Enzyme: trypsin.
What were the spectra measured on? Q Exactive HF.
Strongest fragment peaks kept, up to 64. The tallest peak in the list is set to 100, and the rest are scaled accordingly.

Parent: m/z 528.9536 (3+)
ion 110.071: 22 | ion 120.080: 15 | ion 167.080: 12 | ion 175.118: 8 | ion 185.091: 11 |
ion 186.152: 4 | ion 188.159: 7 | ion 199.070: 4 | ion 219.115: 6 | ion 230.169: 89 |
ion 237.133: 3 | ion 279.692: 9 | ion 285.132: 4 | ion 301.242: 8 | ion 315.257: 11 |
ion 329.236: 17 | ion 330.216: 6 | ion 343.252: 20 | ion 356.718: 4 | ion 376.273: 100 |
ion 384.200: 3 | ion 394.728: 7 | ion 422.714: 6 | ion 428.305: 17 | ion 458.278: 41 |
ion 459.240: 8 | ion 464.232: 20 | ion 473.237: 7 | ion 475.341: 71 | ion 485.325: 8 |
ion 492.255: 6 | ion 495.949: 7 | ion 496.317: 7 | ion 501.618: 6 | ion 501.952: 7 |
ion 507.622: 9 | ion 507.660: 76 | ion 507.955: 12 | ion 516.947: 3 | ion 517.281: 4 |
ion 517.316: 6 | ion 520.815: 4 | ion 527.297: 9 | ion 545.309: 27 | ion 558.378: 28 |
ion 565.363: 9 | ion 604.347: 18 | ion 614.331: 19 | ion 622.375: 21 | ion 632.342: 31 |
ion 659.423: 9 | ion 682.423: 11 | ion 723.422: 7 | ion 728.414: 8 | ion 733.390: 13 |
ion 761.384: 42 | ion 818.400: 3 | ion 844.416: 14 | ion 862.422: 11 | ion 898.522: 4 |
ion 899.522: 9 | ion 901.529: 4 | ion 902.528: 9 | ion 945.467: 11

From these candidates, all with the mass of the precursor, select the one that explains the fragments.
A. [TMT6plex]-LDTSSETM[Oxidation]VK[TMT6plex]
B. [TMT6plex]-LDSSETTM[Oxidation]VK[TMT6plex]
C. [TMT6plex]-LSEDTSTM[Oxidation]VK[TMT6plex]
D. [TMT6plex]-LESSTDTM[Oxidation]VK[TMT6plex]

[TMT6plex]-LDSSETTM[Oxidation]VK[TMT6plex], option B. Per candidate, the matched b and y ions number 8 for A, 10 for B, 6 for C and 6 for D.

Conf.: 99%
Peak identities: 376.273 y1 | 230.169 intact tag | 475.341 y2 | 761.384 b5 | 458.278 b2 | 632.342 b4 | 558.378 y3-CH4SO | 545.309 b3 | 622.375 y3 | 343.252 b1 | 614.331 b4-H2O | 604.347 a4 | 844.416 b6-H2O | 733.390 a5 | 507.955 parent-CH4SO^3 13C | 315.257 a1 | 862.422 b6 | 945.467 b7-H2O | 659.423 y4-CH4SO | 507.622 parent-CH4SO^3 | 527.297 b3-H2O | 723.422 y4 | 517.316 a3